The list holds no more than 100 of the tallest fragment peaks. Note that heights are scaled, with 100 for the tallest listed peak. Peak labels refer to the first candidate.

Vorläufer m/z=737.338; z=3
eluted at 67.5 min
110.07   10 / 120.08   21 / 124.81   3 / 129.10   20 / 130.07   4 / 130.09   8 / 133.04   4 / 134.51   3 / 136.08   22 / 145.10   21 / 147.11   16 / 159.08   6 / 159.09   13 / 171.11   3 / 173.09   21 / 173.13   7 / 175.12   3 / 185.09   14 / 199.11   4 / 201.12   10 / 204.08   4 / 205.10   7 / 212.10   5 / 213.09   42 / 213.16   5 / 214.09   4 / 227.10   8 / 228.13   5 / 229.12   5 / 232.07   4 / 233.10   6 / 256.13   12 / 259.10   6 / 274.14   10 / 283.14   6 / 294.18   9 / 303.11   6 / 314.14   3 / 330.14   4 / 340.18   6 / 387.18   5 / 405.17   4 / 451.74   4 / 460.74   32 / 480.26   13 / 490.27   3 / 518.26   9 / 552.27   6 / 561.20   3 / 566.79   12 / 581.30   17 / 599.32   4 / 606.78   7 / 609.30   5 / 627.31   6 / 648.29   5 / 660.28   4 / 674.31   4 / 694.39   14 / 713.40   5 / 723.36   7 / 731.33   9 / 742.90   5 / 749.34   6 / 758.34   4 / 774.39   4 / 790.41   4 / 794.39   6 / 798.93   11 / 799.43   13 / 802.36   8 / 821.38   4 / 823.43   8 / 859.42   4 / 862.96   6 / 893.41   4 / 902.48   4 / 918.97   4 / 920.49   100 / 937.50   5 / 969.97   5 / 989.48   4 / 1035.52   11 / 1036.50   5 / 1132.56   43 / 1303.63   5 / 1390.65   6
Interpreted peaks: 147.11 [y1] | 294.18 [y2] | 480.26 [y3] | 581.30 [y4] | 694.39 [y5] | 823.43 [y6] | 920.49 [y7] | 460.74 [y7++] | 1035.52 [y8] | 1132.56 [y9] | 566.79 [y9++] | 1303.63 [y11] | 1390.65 [y12] | 173.09 [b2] | 274.14 [b3] | 405.17 [b4] | 518.26 [b5] | 749.34 [b7] | 129.10 [y1-H2O] | 130.09 [y1-NH3] | 902.48 [y7-H2O] | 451.74 [y7-H2O++] | 256.13 [b3-H2O] | 387.18 [b4-H2O] | 660.28 [b6-H2O] | 731.33 [b7-H2O] | 802.36 [b8-H2O] | 145.10 [a2] | 490.27 [a5] | 159.08 [AS internal] | 185.09 [PD-CO internal] | 199.11 [PE-CO internal] | 204.08 [C[Carbamidomethyl]A-CO internal] | 205.10 [TM-CO internal] | 212.10 [NP internal] | 213.09 [PD internal] | 227.10 [PE internal] | 232.07 [C[Carbamidomethyl]A internal] | 233.10 [TM internal] | 259.10 [SGN internal] | 303.11 [C[Carbamidomethyl]AA internal] | 330.14 [ASGN internal] | 340.18 [PEI internal] | 627.31 [PEITW internal] | 120.08 [immonium F] | 133.04 [immonium C(cam)] | 159.09 [immonium W]
ID: TATMLC[Carbamidomethyl]AASGNPDPEITWFK (0.90)
Modified residues: carbamidomethylation on C6
Calculated mass: 2209.0184 Da
Bonds covered: 16 of 19
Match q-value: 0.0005

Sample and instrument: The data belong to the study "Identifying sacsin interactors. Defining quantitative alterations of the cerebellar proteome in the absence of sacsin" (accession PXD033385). Species in the dataset: Homo sapiens and Mus musculus. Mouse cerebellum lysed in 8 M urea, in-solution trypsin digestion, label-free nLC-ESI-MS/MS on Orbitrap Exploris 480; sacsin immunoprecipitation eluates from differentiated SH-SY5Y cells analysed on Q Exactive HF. Recorded for this sample: strain: C57BL/6; material: cerebellum; genotype: wild type; extract: whole tissue lysate (8 M urea); method: Orbitrap Exploris 480. Digestion: trypsin. Fragmentation = HCD.